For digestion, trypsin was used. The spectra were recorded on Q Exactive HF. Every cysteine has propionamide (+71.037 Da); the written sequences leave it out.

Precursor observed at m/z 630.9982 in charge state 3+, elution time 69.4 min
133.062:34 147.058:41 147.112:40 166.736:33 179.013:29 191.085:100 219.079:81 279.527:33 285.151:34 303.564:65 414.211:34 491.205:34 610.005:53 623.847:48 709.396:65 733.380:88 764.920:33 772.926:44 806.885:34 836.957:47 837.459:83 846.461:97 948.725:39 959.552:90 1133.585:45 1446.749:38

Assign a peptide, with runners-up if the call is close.
M[Oxidation]AGAQGLLCLLSDRIDK
ID confidence: confident

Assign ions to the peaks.
y1	147.112
a2	191.085
b2	219.079
y10²⁺	623.847
y6	733.380
y13²⁺	772.926
y15²⁺	836.957
y15²⁺ iso1	837.459
y7	846.461
y8	959.552
y9	1133.585

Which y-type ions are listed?
y1, y6, y7, y8, y9, y10, y13 and y15.